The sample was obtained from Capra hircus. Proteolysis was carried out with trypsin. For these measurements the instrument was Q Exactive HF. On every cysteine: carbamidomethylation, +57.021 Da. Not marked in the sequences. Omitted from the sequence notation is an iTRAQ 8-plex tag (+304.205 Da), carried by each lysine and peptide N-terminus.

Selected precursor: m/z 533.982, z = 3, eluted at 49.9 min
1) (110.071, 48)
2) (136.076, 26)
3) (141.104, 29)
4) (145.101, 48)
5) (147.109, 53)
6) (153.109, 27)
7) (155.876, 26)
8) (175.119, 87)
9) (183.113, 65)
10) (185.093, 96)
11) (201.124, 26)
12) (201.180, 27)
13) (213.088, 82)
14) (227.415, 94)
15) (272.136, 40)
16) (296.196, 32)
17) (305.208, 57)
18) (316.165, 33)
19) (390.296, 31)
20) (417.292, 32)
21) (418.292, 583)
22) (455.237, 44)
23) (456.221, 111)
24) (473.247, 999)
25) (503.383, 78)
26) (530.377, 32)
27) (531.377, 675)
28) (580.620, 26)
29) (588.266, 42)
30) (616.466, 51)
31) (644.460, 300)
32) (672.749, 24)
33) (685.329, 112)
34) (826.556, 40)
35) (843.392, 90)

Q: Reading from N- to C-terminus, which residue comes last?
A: Arginine, R.

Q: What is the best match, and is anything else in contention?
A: LLIISAPDPSNR [99%]

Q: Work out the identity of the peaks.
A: 175.119 -> y_1, 183.113 -> int IS-H2O, 185.093 -> int PS, 201.124 -> int IS, 213.088 -> int PD, 272.136 -> y_2-NH3, 305.208 -> whole tag, 390.296 -> a_1, 418.292 -> b_1, 455.237 -> y_4-H2O, 456.221 -> y_4-NH3, 473.247 -> y_4, 503.383 -> a_2, 531.377 -> b_2, 588.266 -> y_5, 616.466 -> a_3, 644.460 -> b_3, 685.329 -> y_6, 826.556 -> b_5-H2O, 843.392 -> y_8

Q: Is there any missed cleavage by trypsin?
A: It has none.